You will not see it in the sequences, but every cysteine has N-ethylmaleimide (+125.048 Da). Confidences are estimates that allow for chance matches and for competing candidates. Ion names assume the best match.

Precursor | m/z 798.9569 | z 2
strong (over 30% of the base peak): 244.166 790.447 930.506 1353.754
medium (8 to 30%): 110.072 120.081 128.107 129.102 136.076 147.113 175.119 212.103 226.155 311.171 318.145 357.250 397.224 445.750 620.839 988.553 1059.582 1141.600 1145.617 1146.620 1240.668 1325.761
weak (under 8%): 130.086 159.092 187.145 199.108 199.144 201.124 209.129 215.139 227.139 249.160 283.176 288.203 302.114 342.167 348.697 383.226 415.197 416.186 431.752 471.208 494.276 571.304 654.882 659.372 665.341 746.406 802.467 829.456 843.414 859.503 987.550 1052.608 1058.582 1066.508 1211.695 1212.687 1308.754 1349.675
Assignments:
y1+	147.113
y2+	244.166
y3+	357.250
b6+	829.456
b7+	930.506
b9+	1141.600
b9++	571.304
b10+	1240.668
b10++	620.839
b11+	1353.754
y1-H2O+	129.102
y1-NH3+	130.086
y2-H2O+	226.155
y2-NH3+	227.139
a11+	1325.761
p-NH3++	790.447
LT-CO internal	187.145
TP internal	199.108
PN internal	212.103
LT internal	215.139
PNV internal	311.171
Imm-Y	136.076
Plausible peptides:
1. (+26.02)-QRYELLTPNVIPK	85%
2. anything else	15%
Modified residues: an acetaldehyde adduct on the N-terminus | Monoisotopic mass: 1595.9035 Da | Mass error: -2.7 ppm | Matched intensity: 57% | Cleavages seen: 6 of 12 | Observed mass: 1595.899 Da | Order not shown by the fragments: Q1-L6, P8-N9

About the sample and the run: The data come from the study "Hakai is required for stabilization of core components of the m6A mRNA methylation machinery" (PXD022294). The sample derives from Drosophila melanogaster. Conditions of this sample: strain: S2R+; material: cells; genotype: control knockdown (lacZ dsRNA). Digestion protease: trypsin. Setup: Q Exactive Plus, HCD.